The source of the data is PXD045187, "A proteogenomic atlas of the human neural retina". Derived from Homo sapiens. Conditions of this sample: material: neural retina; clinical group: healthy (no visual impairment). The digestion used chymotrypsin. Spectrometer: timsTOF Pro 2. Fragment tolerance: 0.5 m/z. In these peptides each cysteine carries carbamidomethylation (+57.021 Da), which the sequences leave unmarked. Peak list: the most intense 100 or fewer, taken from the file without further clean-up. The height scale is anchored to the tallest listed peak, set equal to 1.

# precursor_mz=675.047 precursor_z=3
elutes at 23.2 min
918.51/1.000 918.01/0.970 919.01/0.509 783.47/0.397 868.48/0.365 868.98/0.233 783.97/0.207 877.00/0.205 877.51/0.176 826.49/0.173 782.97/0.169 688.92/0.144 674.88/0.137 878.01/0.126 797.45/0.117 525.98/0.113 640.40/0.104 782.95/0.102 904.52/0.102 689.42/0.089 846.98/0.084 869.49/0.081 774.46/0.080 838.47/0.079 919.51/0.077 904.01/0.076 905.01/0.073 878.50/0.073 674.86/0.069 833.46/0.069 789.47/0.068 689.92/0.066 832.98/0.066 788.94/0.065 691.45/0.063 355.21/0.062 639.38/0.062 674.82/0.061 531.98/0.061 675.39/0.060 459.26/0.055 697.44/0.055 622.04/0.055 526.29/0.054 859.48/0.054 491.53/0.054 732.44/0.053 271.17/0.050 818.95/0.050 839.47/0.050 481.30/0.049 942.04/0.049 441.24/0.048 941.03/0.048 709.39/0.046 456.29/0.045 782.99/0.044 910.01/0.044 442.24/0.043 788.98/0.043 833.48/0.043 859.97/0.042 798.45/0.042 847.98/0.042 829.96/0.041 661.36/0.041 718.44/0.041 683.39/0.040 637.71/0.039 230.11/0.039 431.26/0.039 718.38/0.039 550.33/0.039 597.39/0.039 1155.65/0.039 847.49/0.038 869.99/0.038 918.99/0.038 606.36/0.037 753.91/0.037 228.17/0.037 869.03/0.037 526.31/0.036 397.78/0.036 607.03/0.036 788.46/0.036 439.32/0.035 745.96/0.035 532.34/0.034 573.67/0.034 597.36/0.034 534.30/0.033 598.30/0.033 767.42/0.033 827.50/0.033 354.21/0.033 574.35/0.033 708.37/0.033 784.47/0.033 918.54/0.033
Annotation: 1155.65: y(13); 782.97: y(17)(2+); 826.49: y(18)(2+); 877.00: y(19)(2+); 271.17: b(3); 459.26: b(5); 918.51: b(20)(2+); 868.48: b(9) or b(19)(2+)
Interpretation: AAQTSPSPKAGAATGRIVAVIG
Confidence in the match: 90%
Molecular formula: C87H151N27O28; Intensity explained: 22%; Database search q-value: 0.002; Protein's organism: Homo sapiens; Observed mass: 2022.119 Da